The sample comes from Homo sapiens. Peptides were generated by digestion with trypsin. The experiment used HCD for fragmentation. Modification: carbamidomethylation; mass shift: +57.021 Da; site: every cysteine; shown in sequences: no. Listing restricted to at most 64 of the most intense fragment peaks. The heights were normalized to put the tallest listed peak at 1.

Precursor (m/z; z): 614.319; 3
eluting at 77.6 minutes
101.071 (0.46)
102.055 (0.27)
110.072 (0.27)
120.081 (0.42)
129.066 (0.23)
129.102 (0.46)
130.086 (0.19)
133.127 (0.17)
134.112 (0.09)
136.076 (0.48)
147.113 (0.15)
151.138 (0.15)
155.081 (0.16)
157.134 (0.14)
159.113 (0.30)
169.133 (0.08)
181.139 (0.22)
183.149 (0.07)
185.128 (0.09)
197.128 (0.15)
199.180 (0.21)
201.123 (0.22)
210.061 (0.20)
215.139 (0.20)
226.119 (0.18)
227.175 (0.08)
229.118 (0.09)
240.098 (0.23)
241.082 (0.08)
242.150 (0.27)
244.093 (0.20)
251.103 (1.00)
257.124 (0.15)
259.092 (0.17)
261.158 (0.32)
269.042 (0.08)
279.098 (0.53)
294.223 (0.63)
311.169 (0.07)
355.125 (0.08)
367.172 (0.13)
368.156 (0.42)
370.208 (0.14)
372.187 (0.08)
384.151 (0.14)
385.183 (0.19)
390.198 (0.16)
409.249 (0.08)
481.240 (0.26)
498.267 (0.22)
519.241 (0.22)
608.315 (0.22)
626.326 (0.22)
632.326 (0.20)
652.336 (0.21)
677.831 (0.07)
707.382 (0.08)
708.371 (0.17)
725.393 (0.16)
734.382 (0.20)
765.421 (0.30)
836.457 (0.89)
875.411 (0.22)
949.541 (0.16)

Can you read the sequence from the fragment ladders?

Precursor m/z = 614.319, charge = 3+, neutral mass = 1839.935 Da.

Reading from the C-terminal end, the y series starts at water plus a proton (19.018):
y1 147.113: +128.095 = K
y2 261.158: +114.045 = N
y3 390.198: +129.040 = E
y4 519.241: +129.043 = E
y5 632.326: +113.085 = L/I
y7 875.411: +243.085 = a mass that would fit D + Q, or E + N, or G + W
Step from the final y ion to the whole peptide (MH+): 965.53 = a gap, not read here

For the b series, read from the N-terminus and start from a proton (1.007):
b2 257.124: +256.117 = perhaps Q + Q
b3 385.183: +128.059 = Q
b4 498.267: +113.084 = L/I
b5 626.326: +128.059 = Q
b6 725.393: +99.067 = V

Between the cleavages of b 725.393 and y 875.411, by the precursor mass: 241.15 = a mass that would fit L/I + Q

These steps get as far as <gap 256.117>QLQV<gap 241.15><gap 243.085>LEENK, leaving the gaps open. L stands for leucine or isoleucine, which have the same mass.

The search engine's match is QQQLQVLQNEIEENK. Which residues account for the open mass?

256.117: QQ, 256.117 by calculation
241.15: LQ, 241.143 by calculation
243.085: NE, 243.086 by calculation
Its calculated mass is 1839.933 Da, and the precursor gives 1839.935.

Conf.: 0.99
Explained peaks:
  101.071 a1
  102.055 Imm-E
  129.102 y1-H2O
  130.086 y1-NH3
  147.113 y1
  240.098 b2-NH3
  257.124 b2
  261.158 y2
  367.172 b3-H2O
  368.156 b3-NH3
  370.208 internal QQL
  372.187 y3-H2O
  385.183 b3
  390.198 y3
  481.240 b4-NH3
  498.267 b4
  519.241 y4
  608.315 y10++
  626.326 b5
  632.326 y5
  707.382 b6-H2O
  708.371 b6-NH3
  725.393 b6
  875.411 y7